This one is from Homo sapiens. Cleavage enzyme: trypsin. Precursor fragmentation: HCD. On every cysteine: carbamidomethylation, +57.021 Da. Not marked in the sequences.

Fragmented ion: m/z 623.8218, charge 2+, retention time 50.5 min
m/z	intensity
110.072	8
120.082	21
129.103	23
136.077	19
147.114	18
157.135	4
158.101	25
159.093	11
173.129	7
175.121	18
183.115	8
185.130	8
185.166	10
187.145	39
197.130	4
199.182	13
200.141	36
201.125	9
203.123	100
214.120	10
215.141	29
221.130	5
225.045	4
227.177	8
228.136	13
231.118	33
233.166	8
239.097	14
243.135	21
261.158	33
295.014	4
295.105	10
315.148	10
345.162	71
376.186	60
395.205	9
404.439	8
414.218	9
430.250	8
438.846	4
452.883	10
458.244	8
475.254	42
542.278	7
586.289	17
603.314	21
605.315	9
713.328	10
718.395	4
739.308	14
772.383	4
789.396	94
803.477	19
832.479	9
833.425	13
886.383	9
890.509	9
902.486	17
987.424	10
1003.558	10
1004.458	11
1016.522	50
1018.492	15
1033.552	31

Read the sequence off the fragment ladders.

The precursor sits at m/z 623.8218 with charge 2+, so the neutral mass is 1245.629 Da.

y series (read from the C-terminus; start 19.018, water plus a proton):
y1 147.114: +128.096 = K
y 261.158: +114.044 = possibly N, or G + G
y 376.186: +115.028 = possibly D
y 475.254: +99.068 = V
y 603.314: +128.060 = Q
y 789.396: +186.082 = W
y 902.486: +113.090 = L/I
y 1016.522: +114.036 = N
Remainder from the last y ion to MH+: 230.11 = a mass that would fit M + V

b series read N-terminus first; origin at a proton (1.007):
b2 231.118: +230.111 = a mass that would fit M + V
b3 345.162: +114.044 = N
b4 458.244: +113.082 = L/I
b6 772.383: +314.139 = a mass that would fit Q + W

What the steps support is [gap 230.111]NLWQV[gap 115.028][gap 114.044]K; they leave the rest open. Any L could be I.

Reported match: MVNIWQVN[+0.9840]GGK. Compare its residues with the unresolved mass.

Gap 230.111 -> MV (230.109)
Gap 115.028 -> N[+0.9840] (115.027)
Gap 114.044 -> GG (114.043)
Peptide mass: 1245.618 Da (calculated).

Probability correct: 99%
Peak annotations: 129.103 (y1-H2O), 147.114 (y1), 159.093 (imm. W), 200.141 (int(NI-CO)), 203.123 (a2), 214.120 (int(VN)), 228.136 (int(NI)), 231.118 (b2), 261.158 (y3), 315.148 (int(WQ)), 345.162 (b3), 376.186 (y4), 395.205 (y7(2+)), 414.218 (int(NIW)), 430.250 (a4), 458.244 (b4), 475.254 (y5), 542.278 (int(NIWQ)), 586.289 (y6-NH3), 603.314 (y6), 772.383 (b6), 789.396 (y7), 902.486 (y8), 1016.522 (y9)